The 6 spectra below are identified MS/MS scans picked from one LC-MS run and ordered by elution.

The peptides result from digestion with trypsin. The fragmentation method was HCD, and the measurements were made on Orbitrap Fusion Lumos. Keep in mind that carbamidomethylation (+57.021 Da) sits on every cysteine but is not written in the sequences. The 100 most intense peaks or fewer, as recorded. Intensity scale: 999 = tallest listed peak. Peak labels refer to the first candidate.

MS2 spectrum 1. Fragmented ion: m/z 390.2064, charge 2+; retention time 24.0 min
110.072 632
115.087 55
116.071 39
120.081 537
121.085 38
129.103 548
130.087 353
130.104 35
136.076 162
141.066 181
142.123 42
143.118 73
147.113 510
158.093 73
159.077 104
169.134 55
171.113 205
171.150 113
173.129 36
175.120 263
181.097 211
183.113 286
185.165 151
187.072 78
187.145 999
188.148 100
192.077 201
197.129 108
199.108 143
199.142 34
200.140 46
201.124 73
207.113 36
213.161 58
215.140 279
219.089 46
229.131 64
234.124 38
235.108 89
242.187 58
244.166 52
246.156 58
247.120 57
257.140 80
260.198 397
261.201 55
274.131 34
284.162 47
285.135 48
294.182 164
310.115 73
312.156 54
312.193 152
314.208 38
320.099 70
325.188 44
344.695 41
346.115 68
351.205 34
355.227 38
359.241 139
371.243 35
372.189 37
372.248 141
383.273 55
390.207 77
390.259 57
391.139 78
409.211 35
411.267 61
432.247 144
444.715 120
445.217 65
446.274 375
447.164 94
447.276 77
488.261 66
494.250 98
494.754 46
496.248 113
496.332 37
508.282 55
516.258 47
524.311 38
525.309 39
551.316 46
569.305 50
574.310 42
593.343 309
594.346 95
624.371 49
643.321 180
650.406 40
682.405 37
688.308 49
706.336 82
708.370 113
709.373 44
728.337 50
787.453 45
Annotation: 175.120 = y1 +R; 246.156 = y2 +A; 359.241 = y3 +L; 446.274 = y4 +S; 593.343 = y5 +F; 708.370 = y6 +D; 187.072 = b2 +AD; 158.093 = y1-NH3; 229.131 = y2-NH3; 159.077 = a2; 390.207 = prec(2+); 120.081 = F immonium; 121.085 = F immonium+i; 447.276 = y4+i; 594.346 = y5+i; 709.373 = y6+i
Possible identities:
1. ADFSLAR (0.99)
Mods: none; Precursor error: +1.1 ppm; Matched intensity: 20%; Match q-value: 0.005

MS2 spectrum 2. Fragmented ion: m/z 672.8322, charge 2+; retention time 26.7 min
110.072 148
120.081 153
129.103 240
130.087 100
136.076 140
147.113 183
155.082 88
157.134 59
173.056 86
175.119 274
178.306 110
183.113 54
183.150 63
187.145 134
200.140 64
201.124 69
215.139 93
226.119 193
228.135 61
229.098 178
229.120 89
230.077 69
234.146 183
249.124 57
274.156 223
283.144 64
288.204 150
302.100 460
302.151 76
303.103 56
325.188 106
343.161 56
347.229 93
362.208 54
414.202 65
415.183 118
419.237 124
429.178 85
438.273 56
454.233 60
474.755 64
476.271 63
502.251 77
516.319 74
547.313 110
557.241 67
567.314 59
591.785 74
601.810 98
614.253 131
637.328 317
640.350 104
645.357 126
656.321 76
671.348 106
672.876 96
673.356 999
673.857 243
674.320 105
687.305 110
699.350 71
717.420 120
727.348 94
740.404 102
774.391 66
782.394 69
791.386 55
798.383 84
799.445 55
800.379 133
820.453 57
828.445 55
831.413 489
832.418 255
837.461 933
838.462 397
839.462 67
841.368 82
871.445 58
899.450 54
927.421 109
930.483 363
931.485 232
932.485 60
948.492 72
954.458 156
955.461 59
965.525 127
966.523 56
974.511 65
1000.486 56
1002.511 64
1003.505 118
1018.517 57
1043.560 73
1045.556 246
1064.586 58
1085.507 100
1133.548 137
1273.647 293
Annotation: 175.119 = y1 +R; 288.204 = y2 +L; 774.391 = y6; 831.413 = y7 +G; 930.483 = y8 +V; 1043.560 = y9 +I; 173.056 = b2 +DG; 302.100 = b3 +E; 415.183 = b4 +I; 343.161 = int VGEG; 110.072 = H immonium; 136.076 = Y immonium; 303.103 = b3+i; 832.418 = y7+i; 931.485 = y8+i; 932.485 = y8+2i
Possible identities:
1. DGEIVGEGYHLR (0.99)
Mods: none; Precursor error: +2.1 ppm; Matched intensity: 22%; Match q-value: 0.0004

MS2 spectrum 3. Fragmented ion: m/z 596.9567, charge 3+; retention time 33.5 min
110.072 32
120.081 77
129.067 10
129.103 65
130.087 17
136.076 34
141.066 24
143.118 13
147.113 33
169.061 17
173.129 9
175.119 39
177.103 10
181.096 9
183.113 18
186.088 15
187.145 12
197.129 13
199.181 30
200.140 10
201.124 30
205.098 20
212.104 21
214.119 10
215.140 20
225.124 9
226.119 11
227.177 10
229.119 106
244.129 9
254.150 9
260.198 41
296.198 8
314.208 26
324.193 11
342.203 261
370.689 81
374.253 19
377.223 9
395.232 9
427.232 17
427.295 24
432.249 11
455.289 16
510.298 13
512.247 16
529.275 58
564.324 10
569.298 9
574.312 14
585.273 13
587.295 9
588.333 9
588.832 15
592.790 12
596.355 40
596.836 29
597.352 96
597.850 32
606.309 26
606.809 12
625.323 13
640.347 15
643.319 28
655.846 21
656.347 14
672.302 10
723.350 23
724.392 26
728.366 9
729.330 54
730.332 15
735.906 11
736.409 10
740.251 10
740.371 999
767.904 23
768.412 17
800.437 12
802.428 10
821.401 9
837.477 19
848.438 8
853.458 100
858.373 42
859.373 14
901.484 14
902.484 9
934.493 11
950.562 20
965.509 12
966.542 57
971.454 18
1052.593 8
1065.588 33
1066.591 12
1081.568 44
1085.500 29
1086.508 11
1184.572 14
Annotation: 175.119 = y1 +R; 585.273 = y5; 672.302 = y6 +S; 729.330 = y7 +G; 858.373 = y8 +E; 971.454 = y9 +L; 1085.500 = y10 +N; 1184.572 = y11 +V; 592.790 = y11(2+); 728.366 = y14(2+) +GTI; 821.401 = y16(2+) +GE; 205.098 = b2 +FG; 177.103 = a2; 110.072 = H immonium; 120.081 = F immonium; 730.332 = y7+i; 859.373 = y8+i; 1086.508 = y10+i
Possible identities:
1. FGEGTIVNLEGSGEHSR (0.90)
Mods: none; Precursor error: +2.5 ppm; Matched intensity: 12%; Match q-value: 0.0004
Probably co-isolated: IDIIPNPQER (2+), giving 229.119 = b2; 342.203 = b3; 455.289 = b4; 529.275 = y4; 643.319 = y5; 740.371 = y6; 853.458 = y7; 966.542 = y8; 1081.568 = y9

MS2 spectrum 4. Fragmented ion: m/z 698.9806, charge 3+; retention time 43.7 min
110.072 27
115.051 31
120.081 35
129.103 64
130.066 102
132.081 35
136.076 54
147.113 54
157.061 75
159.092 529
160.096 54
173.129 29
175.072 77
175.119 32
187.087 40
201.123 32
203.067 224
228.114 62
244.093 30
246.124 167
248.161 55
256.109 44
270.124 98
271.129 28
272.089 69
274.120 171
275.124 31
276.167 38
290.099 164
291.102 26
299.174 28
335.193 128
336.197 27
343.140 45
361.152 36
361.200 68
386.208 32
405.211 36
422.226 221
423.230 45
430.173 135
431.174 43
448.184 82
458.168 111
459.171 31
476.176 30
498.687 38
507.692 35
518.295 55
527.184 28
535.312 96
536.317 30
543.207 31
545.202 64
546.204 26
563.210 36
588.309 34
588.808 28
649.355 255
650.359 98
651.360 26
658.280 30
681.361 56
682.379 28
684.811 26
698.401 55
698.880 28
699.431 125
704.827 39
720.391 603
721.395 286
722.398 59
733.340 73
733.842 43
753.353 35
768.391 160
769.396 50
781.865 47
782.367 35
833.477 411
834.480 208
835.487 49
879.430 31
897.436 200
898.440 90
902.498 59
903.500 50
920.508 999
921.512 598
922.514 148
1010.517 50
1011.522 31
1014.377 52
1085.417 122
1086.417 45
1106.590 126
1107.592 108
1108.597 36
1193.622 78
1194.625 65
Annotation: 175.119 = y1 +R; 276.167 = y2 +T; 405.211 = y3 +E; 518.295 = y4 +L; 681.361 = y5 +Y; 768.391 = y6 +S; 897.436 = y7 +E; 1010.517 = y8 +I; 203.067 = b2 +DS; 1014.377 = b11; 507.692 = b11(2+); 1085.417 = b12 +A; 543.207 = b12(2+); 879.430 = y7-H2O; 498.687 = b11-H2O(2+); 175.072 = a2; 110.072 = H immonium; 136.076 = Y immonium; 769.396 = y6+i; 898.440 = y7+i; 1011.522 = y8+i; 1086.417 = b12+i
Possible identities:
1. DSGHGTEGGSEAIESYLETR (0.99)
Mods: none; Precursor error: +3.0 ppm; Matched intensity: 16%; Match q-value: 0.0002
Probably co-isolated: SDSWSLANLSSTK (2+), giving 147.113 = y1; 248.161 = y2; 290.099 = b3; 335.193 = y3; 422.226 = y4; 476.176 = b4; 535.312 = y5; 563.210 = b5; 649.355 = y6; 720.391 = y7; 833.477 = y8; 920.508 = y9; 1106.590 = y10; 1193.622 = y11

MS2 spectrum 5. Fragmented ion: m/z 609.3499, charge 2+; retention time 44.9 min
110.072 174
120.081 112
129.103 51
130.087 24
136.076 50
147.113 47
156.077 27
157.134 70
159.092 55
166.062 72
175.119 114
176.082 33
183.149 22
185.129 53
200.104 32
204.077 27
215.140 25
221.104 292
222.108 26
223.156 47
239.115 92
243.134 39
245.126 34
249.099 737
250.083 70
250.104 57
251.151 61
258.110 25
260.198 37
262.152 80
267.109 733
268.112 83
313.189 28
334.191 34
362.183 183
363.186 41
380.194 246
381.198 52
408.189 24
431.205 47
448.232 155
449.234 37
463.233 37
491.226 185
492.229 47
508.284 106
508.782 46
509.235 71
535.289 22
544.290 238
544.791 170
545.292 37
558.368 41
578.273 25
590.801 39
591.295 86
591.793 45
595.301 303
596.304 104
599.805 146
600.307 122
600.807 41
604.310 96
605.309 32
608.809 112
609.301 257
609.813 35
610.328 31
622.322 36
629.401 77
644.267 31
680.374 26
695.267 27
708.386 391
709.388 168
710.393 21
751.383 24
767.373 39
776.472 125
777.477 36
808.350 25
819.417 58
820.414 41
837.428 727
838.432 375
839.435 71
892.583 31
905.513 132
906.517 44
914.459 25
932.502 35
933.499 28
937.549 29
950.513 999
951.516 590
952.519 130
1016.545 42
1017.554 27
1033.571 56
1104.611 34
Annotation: 147.113 = y1 +K; 260.198 = y2 +L; 558.368 = y5 +NAL; 629.401 = y6 +A; 776.472 = y7 +F; 905.513 = y8 +E; 1033.571 = y9 +Q; 1104.611 = y10 +A; 185.129 = b2 +LA; 313.189 = b3 +Q; 129.103 = y1-H2O; 130.087 = y1-NH3; 1016.545 = y9-NH3; 508.284 = y9-H2O(2+); 544.290 = y10-NH3(2+); 157.134 = a2; 120.081 = F immonium; 508.782 = y9-H2O(2+)+i; 544.791 = y10-NH3(2+)+i; 545.292 = y10-NH3(2+)+2i; 777.477 = y7+i; 906.517 = y8+i; 1017.554 = y9-NH3+i
Possible identities:
1. LAQEFANALLK (0.90)
Mods: none; Precursor error: +3.0 ppm; Matched intensity: 15%; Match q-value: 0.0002
Probably co-isolated: EHLELFWSR (2+), giving 175.119 = y1; 262.152 = y2; 267.109 = b2; 380.194 = b3; 448.232 = y3; 509.235 = b4; 595.301 = y4; 622.322 = b5; 708.386 = y5; 837.428 = y6; 950.513 = y7

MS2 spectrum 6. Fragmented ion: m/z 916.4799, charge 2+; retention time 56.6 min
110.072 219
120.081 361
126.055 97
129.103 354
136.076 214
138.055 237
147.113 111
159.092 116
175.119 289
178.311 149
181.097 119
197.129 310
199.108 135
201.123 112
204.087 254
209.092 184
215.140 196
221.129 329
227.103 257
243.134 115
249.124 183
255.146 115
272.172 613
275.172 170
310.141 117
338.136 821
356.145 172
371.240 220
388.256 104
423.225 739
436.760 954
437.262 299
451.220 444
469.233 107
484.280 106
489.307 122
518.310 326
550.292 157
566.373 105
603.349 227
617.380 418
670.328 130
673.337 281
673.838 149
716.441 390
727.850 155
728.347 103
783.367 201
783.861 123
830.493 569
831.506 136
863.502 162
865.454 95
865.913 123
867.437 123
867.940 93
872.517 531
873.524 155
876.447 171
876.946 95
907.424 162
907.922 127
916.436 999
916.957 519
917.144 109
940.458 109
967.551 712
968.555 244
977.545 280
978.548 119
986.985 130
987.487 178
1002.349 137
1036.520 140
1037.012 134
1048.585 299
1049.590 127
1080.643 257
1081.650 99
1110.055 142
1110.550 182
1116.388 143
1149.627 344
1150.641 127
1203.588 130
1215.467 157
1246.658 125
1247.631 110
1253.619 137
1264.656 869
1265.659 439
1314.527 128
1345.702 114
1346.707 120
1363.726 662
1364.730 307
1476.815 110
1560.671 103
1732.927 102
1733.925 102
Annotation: 147.113 = y1 +K; 275.172 = y3 +GA; 388.256 = y4 +L; 489.307 = y5 +T; 603.349 = y6 +N; 716.441 = y7 +L; 863.502 = y8 +F; 977.545 = y9 +N; 1048.585 = y10 +A; 1149.627 = y11 +T; 1264.656 = y12 +D; 1363.726 = y13 +V; 1476.815 = y14 +I; 227.103 = b2 +EP; 356.145 = b3 +E; 469.233 = b4 +I; 129.103 = y1-H2O; 201.123 = y2-NH3; 1246.658 = y12-H2O; 1247.631 = y12-NH3; 1345.702 = y13-H2O; 1346.707 = y13-NH3; 209.092 = b2-H2O; 338.136 = b3-H2O; 451.220 = b4-H2O; 550.292 = b5-H2O; 199.108 = a2; 120.081 = F immonium; 978.548 = y9+i; 1049.590 = y10+i; 1265.659 = y12+i; 1364.730 = y13+i
Possible identities:
1. EPEIVDTANFLNTLGAK (0.99)
Mods: none; Precursor error: +4.9 ppm; Matched intensity: 35%; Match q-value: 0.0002